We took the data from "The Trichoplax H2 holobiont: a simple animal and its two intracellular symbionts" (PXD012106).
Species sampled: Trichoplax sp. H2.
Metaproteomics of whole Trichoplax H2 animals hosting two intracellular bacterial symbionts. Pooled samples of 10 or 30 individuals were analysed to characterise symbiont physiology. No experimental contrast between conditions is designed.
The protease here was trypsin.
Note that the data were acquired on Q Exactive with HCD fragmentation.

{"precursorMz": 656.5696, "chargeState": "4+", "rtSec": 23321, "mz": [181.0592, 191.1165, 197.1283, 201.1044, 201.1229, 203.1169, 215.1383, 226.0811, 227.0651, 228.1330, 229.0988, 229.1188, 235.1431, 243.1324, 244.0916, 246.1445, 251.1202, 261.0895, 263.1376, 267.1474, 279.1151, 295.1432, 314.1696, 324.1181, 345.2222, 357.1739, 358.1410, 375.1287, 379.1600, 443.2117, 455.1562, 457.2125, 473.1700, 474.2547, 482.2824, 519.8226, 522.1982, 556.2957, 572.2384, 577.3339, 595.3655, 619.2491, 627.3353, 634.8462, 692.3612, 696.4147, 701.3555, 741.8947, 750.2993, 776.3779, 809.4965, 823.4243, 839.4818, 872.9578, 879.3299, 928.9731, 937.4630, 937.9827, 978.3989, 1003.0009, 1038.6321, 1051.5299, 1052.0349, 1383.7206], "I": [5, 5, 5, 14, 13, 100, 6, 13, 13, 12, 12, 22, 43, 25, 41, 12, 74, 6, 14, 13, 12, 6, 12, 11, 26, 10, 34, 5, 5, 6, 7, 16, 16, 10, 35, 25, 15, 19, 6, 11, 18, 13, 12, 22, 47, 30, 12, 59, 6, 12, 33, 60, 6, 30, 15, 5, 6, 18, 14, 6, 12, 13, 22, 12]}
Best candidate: FMQDPMEVYVDDDTKLTLHGLR (prob. 0.99)
Mods: none; Share of listed intensity explained: 72%; Cleavages seen: 16 of 21; Protein: RNA helicase (TRIADDRAFT_63649, B3RP53); Residues: 240-261; Order taken from the database: F1-M2, Q3-D4, T14-K15, G20-R22
Fragment assignments: 345.2222 y3 | 482.2824 y4 | 595.3655 y5 | 696.4147 y6 | 809.4965 y7 | 1038.6321 y9 | 519.8226 y9 2+ | 577.3339 y10 2+ | 634.8462 y11 2+ | 1383.7206 y12 | 692.3612 y12 2+ | 741.8947 y13 2+ | 823.4243 y14 2+ | 872.9578 y15 2+ | 1003.0009 y17 2+ | 1051.5299 y18 2+ | 701.3555 y18 3+ | 279.1151 b2 | 522.1982 b4 | 619.2491 b5 | 750.2993 b6 | 879.3299 b7 | 978.3989 b8 | 928.9731 y16-NH3 2+ | 251.1202 a2 | 197.1283 internal LT-H2O | 201.1044 internal PM-CO | 201.1229 internal EV-CO | 215.1383 internal LT | 229.0988 internal PM | 229.1188 internal EV | 235.1431 internal VY-CO | 244.0916 internal QD | 261.0895 internal ME | 263.1376 internal VY | 358.1410 internal PME | 375.1287 internal MQD | 457.2125 internal PMEV | 473.1700 internal DPME | 1052.0349 y18 2+ 13C